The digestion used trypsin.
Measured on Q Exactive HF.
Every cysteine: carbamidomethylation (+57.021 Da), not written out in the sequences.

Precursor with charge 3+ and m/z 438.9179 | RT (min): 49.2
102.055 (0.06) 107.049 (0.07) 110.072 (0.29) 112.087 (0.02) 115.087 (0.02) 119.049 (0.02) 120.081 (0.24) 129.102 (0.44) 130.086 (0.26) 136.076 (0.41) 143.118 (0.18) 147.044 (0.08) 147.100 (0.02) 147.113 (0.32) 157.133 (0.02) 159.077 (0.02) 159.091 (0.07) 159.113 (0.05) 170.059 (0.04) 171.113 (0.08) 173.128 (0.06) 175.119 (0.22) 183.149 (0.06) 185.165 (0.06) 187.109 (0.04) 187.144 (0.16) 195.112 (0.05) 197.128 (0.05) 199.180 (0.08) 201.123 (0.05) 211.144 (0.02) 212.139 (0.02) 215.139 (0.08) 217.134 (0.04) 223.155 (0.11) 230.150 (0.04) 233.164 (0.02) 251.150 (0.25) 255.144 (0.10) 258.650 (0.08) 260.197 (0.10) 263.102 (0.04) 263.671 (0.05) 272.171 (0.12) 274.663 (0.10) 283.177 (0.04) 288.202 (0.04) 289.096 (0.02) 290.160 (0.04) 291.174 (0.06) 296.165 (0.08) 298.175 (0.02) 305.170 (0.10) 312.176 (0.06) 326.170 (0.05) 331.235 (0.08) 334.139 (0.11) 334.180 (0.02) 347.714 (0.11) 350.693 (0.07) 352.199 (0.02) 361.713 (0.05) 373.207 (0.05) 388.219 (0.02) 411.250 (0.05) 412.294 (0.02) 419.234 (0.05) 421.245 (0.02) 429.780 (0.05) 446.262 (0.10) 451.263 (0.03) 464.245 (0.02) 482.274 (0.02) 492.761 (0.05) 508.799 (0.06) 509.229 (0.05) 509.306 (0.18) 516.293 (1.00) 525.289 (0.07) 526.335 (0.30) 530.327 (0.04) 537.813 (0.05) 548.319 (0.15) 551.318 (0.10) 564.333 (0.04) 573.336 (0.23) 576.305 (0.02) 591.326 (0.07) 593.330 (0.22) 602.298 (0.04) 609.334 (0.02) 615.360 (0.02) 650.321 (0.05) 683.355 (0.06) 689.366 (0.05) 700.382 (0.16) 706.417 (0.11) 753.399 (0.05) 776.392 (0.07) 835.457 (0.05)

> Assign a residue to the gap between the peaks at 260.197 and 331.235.
Subtraction gives 71.038, which matches the residue mass of alanine (A) (71.037).

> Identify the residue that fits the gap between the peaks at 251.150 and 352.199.
A difference of 101.049 is observed; it matches threonine (T), residue mass 101.048.

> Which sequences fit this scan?
#1 HLTKEIFDALK (99%)

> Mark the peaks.
102.055 Imm-E, 110.072 Imm-H, 120.081 Imm-F, 129.102 y1-H2O, 130.086 y1-NH3, 147.113 y1, 223.155 a2, 251.150 b2, 260.197 y2, 296.165 b5-H2O²⁺, 305.170 b5²⁺, 331.235 y3, 334.139 FDA internal, 352.199 b3, 361.713 b6²⁺, 446.262 y4, 492.761 b8²⁺, 576.305 y5-NH3, 591.326 b5-H2O, 593.330 y5, 609.334 b5, 706.417 y6, 835.457 y7

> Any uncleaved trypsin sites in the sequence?
The chain stayed uncut after K4, which makes 1.